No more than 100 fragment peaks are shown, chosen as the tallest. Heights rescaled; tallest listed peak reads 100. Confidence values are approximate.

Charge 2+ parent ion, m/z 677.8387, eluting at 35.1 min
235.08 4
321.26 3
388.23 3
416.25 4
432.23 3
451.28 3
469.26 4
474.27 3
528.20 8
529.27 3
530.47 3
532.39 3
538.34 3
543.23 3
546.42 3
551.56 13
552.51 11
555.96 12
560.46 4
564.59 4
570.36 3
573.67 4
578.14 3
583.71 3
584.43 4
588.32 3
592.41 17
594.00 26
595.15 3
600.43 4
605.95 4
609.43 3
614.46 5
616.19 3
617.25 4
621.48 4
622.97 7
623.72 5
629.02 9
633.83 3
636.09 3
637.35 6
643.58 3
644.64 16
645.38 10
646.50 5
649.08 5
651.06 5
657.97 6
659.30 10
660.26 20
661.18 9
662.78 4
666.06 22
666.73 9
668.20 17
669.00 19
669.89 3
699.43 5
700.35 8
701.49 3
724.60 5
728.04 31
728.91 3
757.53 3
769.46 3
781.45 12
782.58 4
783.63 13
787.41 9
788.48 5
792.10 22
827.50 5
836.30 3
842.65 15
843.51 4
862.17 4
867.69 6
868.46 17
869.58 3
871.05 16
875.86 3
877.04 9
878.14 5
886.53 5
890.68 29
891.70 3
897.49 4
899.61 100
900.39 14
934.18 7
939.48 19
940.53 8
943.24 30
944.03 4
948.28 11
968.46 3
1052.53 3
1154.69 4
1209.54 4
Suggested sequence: STGGIASGPVSFM(ox)K [highly likely]
Matched intensity: 18%
Ion assignments:
ion	m/z
b9	728.04
y9	939.48
precursor-H2O^2	669.00
y8	868.46
y7	781.45
y9 iso1	940.53
a9	700.35
y4	528.20
b10	827.50
b5	416.25
y7 iso1	782.58
b6-H2O	469.26
y4 iso1	529.27
b9 iso1	728.91
a5	388.23
y8 iso1	869.58
y10	1052.53

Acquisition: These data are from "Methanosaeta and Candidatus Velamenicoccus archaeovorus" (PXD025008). Sample details: run type: fraction series; organism: Methanosaeta and Candidatus Velamenicoccus archaeovorus (enrichment culture); material: cells; medium: methanogenic medium with limonene as carbon source; extract: 10 000 S pellet (10kS cells); fraction: gel slice 02. Proteins were cut into peptides with trypsin. The measurements used LTQ Orbitrap Velos as the mass spectrometer and CID for fragmentation. MS2 resolution: low (0.5 m/z tolerance).